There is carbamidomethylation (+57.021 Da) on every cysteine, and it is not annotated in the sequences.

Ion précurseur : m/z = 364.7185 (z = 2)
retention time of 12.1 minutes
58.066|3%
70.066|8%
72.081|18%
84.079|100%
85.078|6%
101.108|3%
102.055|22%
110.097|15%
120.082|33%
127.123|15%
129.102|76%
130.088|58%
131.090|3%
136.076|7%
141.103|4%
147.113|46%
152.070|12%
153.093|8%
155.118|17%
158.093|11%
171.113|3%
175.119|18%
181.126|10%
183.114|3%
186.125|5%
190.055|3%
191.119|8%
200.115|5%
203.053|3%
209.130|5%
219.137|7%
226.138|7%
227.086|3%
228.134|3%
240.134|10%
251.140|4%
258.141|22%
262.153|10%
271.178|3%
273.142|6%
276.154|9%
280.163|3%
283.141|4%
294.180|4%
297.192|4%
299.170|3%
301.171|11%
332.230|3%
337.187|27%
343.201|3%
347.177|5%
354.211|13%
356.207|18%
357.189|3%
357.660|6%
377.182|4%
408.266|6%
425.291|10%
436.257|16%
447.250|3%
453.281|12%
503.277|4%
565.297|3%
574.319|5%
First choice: [Delta:H(2)C(2)]-KAAGVEK (confidence 0.90)
Precursor error: -0.5 ppm
Explained intensity: 52%
Cleavages seen: 6 of 6
Neutral mass: 727.422 Da
Marked peaks: {"147.113": "y(1)", "276.154": "y(2)", "503.277": "y(5)", "574.319": "y(6)", "155.118": "b(1)", "297.192": "b(3)", "354.211": "b(4)", "453.281": "b(5)", "129.102": "y(1)-H2O", "130.088": "y(1)-NH3", "258.141": "y(2)-H2O", "209.130": "b(2)-NH3", "280.163": "b(3)-NH3", "337.187": "b(4)-NH3", "436.257": "b(5)-NH3", "565.297": "b(6)-NH3", "127.123": "a(1)", "356.207": "precursor-NH3++", "228.134": "int AGV", "299.170": "int AAGV", "72.081": "imm. V", "101.108": "imm. K", "102.055": "imm. E", "131.090": "y(1)-NH3 M+1"}

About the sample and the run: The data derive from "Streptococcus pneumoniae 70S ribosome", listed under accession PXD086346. Sample source (organism): Streptococcus pneumoniae TIGR4. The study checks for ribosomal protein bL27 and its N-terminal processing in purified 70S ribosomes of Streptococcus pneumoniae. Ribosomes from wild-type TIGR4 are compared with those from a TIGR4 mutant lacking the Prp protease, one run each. Cleavage enzyme: trypsin. Spectrometer: Q Exactive HF.